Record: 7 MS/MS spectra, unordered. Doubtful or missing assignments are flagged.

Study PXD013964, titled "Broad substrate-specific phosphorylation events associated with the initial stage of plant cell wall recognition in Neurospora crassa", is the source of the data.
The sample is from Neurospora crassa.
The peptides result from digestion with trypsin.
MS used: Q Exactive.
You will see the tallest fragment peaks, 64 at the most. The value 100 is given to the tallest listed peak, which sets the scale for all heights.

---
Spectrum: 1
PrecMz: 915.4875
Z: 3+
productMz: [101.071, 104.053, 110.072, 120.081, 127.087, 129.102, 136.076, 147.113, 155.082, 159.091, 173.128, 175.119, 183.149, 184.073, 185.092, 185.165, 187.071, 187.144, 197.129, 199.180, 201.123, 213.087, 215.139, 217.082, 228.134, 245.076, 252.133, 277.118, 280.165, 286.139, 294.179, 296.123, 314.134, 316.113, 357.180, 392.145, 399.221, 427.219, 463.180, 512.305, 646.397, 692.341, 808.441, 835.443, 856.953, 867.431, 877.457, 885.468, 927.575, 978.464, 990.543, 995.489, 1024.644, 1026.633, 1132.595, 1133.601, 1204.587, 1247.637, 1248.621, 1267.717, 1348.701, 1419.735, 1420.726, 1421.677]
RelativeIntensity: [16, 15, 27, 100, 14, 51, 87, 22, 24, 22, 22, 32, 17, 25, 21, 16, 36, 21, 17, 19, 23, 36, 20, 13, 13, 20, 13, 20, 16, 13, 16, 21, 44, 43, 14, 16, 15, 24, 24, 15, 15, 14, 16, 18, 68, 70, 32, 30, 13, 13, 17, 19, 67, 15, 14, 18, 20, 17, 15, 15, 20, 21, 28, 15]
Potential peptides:
1. LTPDTLLGYGPPVATDAALGKVESAMR isolated at M+1 (confidence 0.99)
Theoretical neutral mass: 2742.4262 Da
Order not fixed by the main ion series: L1-T2, P3-D4, T5-Y9, P12-V13, D16-A18, G20-K21, V22-M26
Assignments:
mz,ion
175.12,y1 +R
692.34,y6
877.46,y8 +GK
990.54,y9 +L
1247.64,y12 +DAA
1348.70,y13 +T
1419.74,y14 +A
808.44,y16++ +PV
856.95,y17++ +P
885.47,y18++ +G
215.14,b2 +LT
427.22,b4 +PD
197.13,b2-H2O
294.18,b3-H2O
187.14,a2
399.22,a4
252.13,internal GPP
296.12,internal TPD-H2O
314.13,internal TPD
104.05,imm. M
136.08,imm. Y

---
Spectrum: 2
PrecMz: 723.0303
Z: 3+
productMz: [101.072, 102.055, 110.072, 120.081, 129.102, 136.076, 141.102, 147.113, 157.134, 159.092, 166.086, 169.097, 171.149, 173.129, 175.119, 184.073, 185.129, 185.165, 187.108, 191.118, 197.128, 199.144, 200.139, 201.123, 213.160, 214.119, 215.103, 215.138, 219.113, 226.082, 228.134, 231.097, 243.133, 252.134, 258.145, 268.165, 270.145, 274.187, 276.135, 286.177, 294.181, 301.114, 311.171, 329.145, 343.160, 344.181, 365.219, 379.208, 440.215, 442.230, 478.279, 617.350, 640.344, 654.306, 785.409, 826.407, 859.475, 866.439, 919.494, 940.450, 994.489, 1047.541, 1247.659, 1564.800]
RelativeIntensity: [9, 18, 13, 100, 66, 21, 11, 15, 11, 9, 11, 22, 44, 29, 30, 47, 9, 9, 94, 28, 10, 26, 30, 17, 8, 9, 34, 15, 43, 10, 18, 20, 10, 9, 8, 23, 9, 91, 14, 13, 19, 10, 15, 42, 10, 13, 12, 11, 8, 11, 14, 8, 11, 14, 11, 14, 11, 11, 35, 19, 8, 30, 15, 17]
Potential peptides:
1. DVNLTEIVENVNGEFQAKF isolated at M+1 (confidence 0.95)
Theoretical neutral mass: 2165.0641 Da
Order not fixed by the main ion series: D1-V2, T5-I7, V8-V11, G13-E14, F15-Q16
Assignments:
mz,ion
166.09,y1 +F
294.18,y2 +K
365.22,y3 +A
640.34,y5 +FQ
826.41,y7 +GE
940.45,y8 +N
215.10,b2 +DV
329.15,b3 +N
442.23,b4 +L
785.41,b7 +TEI
654.31,b6-H2O
187.11,a2
301.11,internal NGE
343.16,internal VEN
344.18,internal LTE
101.07,imm. Q
102.06,imm. E
120.08,imm. F

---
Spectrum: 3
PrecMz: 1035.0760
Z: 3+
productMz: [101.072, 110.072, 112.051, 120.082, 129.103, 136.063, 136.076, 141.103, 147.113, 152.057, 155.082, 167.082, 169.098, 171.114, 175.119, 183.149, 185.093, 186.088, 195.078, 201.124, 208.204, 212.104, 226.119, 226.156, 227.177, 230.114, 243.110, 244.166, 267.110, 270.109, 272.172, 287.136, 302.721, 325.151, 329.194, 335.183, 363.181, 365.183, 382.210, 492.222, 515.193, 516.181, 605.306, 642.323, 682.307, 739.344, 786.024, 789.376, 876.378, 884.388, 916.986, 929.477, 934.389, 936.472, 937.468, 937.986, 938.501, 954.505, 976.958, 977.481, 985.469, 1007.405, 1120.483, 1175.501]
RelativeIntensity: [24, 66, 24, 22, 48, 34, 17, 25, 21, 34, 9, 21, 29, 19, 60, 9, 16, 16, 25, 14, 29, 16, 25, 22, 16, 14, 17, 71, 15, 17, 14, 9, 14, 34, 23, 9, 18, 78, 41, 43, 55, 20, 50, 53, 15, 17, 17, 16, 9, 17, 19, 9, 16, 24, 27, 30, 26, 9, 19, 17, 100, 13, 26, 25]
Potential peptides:
1. QGTMDPGAHELPGSDTEDHYS(ph)DAISS(ph)PK isolated at M+1 (confidence 0.20)
2. QGTMDPGAHELPGSDTEDHY(ph)SDAISS(ph)PK isolated at M+1 (confidence 0.15)
3. QGTMDPGAHELPGS(ph)DTEDHYSDAISS(ph)PK isolated at M+1 (confidence 0.05)
4. QGTMDPGAHELPGSDT(ph)EDHYSDAISS(ph)PK isolated at M+1 (confidence 0.05)
Same sequence; the site is what is uncertain.
Assignments for the first candidate:
mz,ion
147.11,y1 +K
244.17,y2 +P
186.09,b2 +QG
287.14,b3 +T
129.10,y1-H2O
226.16,y2-H2O
270.11,b3-NH3
515.19,b5-H2O
516.18,b5-NH3
1120.48,b11-NH3
101.07,a1
226.12,internal PGA
363.18,internal PGAH
492.22,internal PGAHE
605.31,internal PGAHEL
110.07,imm. H
136.08,imm. Y

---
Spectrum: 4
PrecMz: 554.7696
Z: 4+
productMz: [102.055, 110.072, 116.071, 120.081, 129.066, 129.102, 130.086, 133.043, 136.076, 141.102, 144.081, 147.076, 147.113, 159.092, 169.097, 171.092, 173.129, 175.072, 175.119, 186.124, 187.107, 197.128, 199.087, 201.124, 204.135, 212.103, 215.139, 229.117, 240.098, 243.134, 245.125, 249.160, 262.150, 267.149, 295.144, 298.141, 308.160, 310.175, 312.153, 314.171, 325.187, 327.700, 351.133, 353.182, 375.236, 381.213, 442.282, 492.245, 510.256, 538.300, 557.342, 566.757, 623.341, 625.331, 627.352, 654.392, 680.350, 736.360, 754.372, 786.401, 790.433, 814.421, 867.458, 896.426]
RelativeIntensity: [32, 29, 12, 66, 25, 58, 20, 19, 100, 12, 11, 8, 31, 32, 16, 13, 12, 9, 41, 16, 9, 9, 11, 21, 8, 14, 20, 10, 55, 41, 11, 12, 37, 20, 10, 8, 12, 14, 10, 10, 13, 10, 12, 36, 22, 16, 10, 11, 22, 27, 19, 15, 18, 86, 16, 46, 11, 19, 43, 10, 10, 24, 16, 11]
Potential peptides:
1. SSGKEEGDKVDPAEYLEAYK isolated at M+1 (confidence 0.90)
Theoretical neutral mass: 2214.0328 Da
Order not fixed by the main ion series: G3-D11, P12-E14
Assignments:
mz,ion
147.11,y1 +K
310.18,y2 +Y
381.21,y3 +A
510.26,y4 +E
623.34,y5 +L
786.40,y6 +Y
175.07,b2 +SS
566.76,b11++
129.10,y1-H2O
130.09,y1-NH3
492.25,y4-H2O
147.08,a2
102.06,imm. E
136.08,imm. Y

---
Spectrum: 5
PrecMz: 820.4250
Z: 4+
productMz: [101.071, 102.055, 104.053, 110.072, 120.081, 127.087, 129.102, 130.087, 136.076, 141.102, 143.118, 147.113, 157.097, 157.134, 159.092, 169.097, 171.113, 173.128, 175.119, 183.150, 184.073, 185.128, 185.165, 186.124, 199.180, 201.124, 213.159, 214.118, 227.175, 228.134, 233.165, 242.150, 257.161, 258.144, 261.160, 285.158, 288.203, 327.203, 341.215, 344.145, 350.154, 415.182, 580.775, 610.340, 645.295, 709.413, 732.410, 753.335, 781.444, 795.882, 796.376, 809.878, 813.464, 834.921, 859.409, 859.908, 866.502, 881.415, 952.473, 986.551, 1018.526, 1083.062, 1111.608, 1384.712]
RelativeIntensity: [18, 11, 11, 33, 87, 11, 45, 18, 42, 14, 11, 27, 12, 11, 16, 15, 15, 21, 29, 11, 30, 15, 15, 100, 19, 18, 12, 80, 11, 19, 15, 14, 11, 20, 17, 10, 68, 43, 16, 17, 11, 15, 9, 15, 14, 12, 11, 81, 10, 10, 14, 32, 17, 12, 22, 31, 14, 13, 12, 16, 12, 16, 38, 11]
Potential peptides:
1. LLHM(ox)VVVGGGPTGVEFAGELQDFFEEDIKK isolated at M+1 (confidence 0.35)
Assignments:
mz,ion
147.11,y1 +K
834.92,y14++
227.18,b2 +LL
610.34,b5 +HM(ox)V
709.41,b6 +V
129.10,y1-H2O
130.09,y1-NH3
199.18,a2
101.07,imm. Q
102.06,imm. E
104.05,imm. M
110.07,imm. H
120.08,imm. F

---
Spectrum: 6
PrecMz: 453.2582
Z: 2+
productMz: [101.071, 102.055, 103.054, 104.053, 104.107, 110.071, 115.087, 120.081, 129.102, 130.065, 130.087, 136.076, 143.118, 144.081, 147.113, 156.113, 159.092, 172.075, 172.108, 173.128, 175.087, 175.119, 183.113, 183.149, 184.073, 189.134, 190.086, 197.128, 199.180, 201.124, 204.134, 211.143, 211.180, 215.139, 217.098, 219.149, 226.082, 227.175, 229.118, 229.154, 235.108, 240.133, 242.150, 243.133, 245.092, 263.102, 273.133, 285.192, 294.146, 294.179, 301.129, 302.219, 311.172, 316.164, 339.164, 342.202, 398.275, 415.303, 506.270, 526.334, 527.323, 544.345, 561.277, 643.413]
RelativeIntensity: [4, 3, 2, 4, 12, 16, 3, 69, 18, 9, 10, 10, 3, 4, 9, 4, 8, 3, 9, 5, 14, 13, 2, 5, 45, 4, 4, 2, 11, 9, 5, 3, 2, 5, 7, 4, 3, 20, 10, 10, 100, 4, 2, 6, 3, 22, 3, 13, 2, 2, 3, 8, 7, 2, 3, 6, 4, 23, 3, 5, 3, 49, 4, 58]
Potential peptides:
1. DFVELLR(me) (confidence 0.90)
Theoretical neutral mass: 904.5018 Da
Precursor mass error: +0.0 ppm
Order not fixed by the main ion series: D1-F2
Assignments:
mz,ion
189.13,y1 +R(me)
302.22,y2 +L
415.30,y3 +L
544.35,y4 +E
643.41,y5 +V
263.10,b2 +DF
172.11,y1-NH3
285.19,y2-NH3
398.28,y3-NH3
526.33,y4-H2O
527.32,y4-NH3
245.09,b2-H2O
235.11,a2
199.18,internal LL-CO
201.12,internal VE-CO
215.14,internal EL-CO
227.18,internal LL
229.12,internal VE
243.13,internal EL
342.20,internal VEL
102.06,imm. E
120.08,imm. F

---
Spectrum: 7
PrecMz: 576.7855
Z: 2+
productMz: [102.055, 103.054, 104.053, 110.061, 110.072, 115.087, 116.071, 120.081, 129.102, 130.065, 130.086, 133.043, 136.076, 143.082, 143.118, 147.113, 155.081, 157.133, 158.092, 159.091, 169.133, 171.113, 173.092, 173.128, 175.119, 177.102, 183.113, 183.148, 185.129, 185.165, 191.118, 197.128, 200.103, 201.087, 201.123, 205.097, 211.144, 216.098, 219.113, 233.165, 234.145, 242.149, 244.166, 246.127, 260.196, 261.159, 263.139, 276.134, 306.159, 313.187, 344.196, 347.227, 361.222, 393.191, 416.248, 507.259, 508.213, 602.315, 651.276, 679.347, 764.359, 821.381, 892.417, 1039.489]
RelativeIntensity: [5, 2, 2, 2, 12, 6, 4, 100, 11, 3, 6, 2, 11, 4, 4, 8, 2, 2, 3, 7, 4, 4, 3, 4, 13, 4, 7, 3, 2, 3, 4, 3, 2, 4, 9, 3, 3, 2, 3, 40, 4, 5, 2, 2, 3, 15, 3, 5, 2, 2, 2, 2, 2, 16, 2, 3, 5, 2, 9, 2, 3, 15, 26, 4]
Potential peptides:
1. LFAGLE(me)DSMR (confidence 0.90)
Theoretical neutral mass: 1151.5645 Da
Precursor mass error: -7.0 ppm
Order not fixed by the main ion series: none
Assignments:
mz,ion
175.12,y1 +R
306.16,y2 +M
393.19,y3 +S
508.21,y4 +D
651.28,y5 +E(me)
764.36,y6 +L
821.38,y7 +G
892.42,y8 +A
1039.49,y9 +F
261.16,b2 +LF
158.09,y1-NH3
233.17,a2
143.12,internal GL-CO
171.11,internal GL
191.12,internal FA-CO
219.11,internal FA
242.15,internal AGL
276.13,internal FAG
104.05,imm. M
120.08,imm. F